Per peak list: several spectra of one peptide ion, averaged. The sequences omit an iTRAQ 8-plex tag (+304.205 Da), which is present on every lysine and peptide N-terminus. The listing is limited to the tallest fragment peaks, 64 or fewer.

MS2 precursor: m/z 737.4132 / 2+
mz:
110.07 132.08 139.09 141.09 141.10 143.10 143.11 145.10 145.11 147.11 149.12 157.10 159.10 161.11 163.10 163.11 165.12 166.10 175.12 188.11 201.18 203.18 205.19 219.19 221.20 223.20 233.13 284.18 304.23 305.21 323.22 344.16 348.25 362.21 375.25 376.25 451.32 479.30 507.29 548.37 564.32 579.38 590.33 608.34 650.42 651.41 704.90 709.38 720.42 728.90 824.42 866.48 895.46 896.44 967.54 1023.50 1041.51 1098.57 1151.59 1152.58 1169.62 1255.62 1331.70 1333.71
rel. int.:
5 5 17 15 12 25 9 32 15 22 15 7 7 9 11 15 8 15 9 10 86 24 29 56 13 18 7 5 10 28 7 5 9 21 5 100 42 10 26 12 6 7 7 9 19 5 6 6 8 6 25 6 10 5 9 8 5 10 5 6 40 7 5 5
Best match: AMTTDAQK
Match probability: 0.99
Close rivals: -
Mods: only the fixed ones | Formula: C48[13C]14H108N16[15N]2O20S | Monoisotopic mass: 1472.8118 Da | Explained intensity: 34% | From protein: Transcription-repair-coupling factor (mfd, P30958) | Location: 921-928 | Taxon: Escherichia coli
Assignments:
| m/z | ion |
|---|---|
| 376.25 | b1 |
| 451.32 | y1 |
| 305.21 | cleaved tag |
| 507.29 | b2 |
| 824.42 | b5 |
| 650.42 | y3 |
| 479.30 | a2 |
| 895.46 | b6 |
| 1098.57 | y7 |
| 608.34 | b3 |
| 348.25 | a1 |
| 967.54 | y6 |
| 1023.50 | b7 |
| 590.33 | b3-18 |
| 579.38 | y2 |
| 728.90 | p-17^2+ |
| 866.48 | y5 |
| 709.38 | b4 |
| 651.41 | y3 isotope |

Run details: Species of origin: Escherichia coli. Note that fragmentation was by HCD.